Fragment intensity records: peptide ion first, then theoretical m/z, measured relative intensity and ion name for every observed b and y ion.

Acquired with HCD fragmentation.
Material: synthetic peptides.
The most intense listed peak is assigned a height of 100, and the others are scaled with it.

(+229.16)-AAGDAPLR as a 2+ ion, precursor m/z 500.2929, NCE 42
175.119;76 (y1)
301.207;15 (b1)
372.244;7 (b2)
385.256;12 (y3)
429.266;8 (b3)
456.293;95 (y4)
544.293;100 (b4)
615.330;48 (b5)
628.341;6 (y6)
699.378;12 (y7)
712.383;3 (b6)

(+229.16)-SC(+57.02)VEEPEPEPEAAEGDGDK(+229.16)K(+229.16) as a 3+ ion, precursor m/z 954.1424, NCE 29
317.202;8 (b1)
367.270;75 (y2^2+)
376.276;8 (y1)
424.784;2 (y3^2+)
453.295;85 (y4^2+)
477.233;14 (b2)
510.808;5 (y5^2+)
539.319;27 (y6^2+)
576.301;19 (b3)
603.840;9 (y7^2+)
639.359;11 (y8^2+)
674.877;20 (y9^2+)
705.344;39 (b4)
733.534;19 (y2)
787.925;87 (y11^2+)
834.386;100 (b5)
848.561;2 (y3)
852.446;2 (y12^2+)
900.973;72 (y13^2+)
905.582;21 (y4)
931.439;6 (b6)
965.494;3 (y14^2+)
1014.020;48 (y15^2+)
1020.609;5 (y5)
1060.482;80 (b7)
1077.630;23 (y6)
1143.063;6 (y17^2+)
1157.535;2 (b8)
1192.597;4 (y18^2+)
1206.673;12 (y7)
1243.076;4 (b19^2+)
1272.612;3 (y19^2+)
1277.710;15 (y8)
1286.577;44 (b9)
1348.747;9 (y9)
1477.790;3 (y10)
1512.673;6 (b11)
1574.843;19 (y11)
1583.710;4 (b12)
1654.747;2 (b13)
1703.885;1 (y12)
1783.789;4 (b14)
1800.938;6 (y13)
1955.838;10 (b16)

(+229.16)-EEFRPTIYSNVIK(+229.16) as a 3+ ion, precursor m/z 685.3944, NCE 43
359.213;29 (b1)
376.276;100 (y1)
396.216;15 (b4^2+)
444.742;2 (b5^2+)
488.255;50 (b2)
489.360;57 (y2)
495.266;7 (b6^2+)
551.808;3 (b7^2+)
588.428;15 (y3)
632.379;1 (y9^2+)
633.340;6 (b8^2+)
635.324;20 (b3)
676.856;12 (b9^2+)
702.471;12 (y4)
733.878;39 (b10^2+)
783.412;8 (b11^2+)
783.964;9 (y11^2+)
789.503;13 (y5)
791.425;5 (b4)
839.954;4 (b12^2+)
848.485;5 (y12^2+)
952.567;11 (y6)
1065.651;2 (y7)
1102.609;2 (b7)
1263.751;4 (y9)
1265.673;1 (b8)
1466.748;5 (b10)

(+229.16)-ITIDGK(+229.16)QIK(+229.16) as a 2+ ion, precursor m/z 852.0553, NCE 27
343.254;23 (b1)
376.276;25 (y1)
444.302;11 (b2)
516.352;100 (y5^2+)
557.386;7 (b3)
607.879;7 (b7^2+)
617.418;7 (y3)
664.421;19 (b8^2+)
672.413;68 (b4)
680.932;11 (y8^2+)
1031.698;49 (y5)
1146.725;7 (y6)
1327.835;11 (b8)
1360.856;15 (y8)

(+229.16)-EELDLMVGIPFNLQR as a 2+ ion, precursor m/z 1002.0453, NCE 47
175.119;35 (y1)
303.178;7 (y2)
359.213;41 (b1)
416.262;5 (y3)
444.259;10 (y7^2+)
488.255;46 (b2)
530.305;3 (y4)
601.339;13 (b3)
716.366;100 (b4)
774.426;10 (y6)
829.450;34 (b5)
944.531;4 (y8)
960.491;15 (b6)
1043.600;2 (y9)
1059.559;4 (b7)
1116.581;6 (b8)
1287.724;3 (y11)

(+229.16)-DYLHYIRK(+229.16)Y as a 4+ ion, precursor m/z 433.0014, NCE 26
182.081;2 (y1)
345.197;17 (b1)
370.220;32 (y6^3+)
379.705;11 (b4^2+)
404.766;18 (y4^2+)
407.915;3 (y7^3+)
461.237;2 (b5^2+)
462.269;7 (y8^3+)
486.297;100 (y5^2+)
508.260;49 (b2)
539.339;3 (y2)
554.827;85 (y6^2+)
611.369;5 (y7^2+)
621.345;48 (b3)
692.901;1 (y8^2+)
758.403;2 (b4)

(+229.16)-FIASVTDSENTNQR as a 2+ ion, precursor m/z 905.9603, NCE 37
175.119;26 (y1)
303.178;8 (y2)
377.239;100 (b1)
417.220;7 (y3)
490.323;50 (b2)
518.268;7 (y4)
561.360;37 (b3)
632.311;24 (y5)
648.392;35 (b4)
747.460;17 (b5)
761.354;3 (y6)
848.386;75 (y7)
1050.567;5 (b8)
1064.460;14 (y9)
1163.529;7 (y10)
1179.609;6 (b9)
1250.561;16 (y11)
1293.652;3 (b10)
1321.598;26 (y12)
1394.700;1 (b11)
1434.682;17 (y13)
1508.743;1 (b12)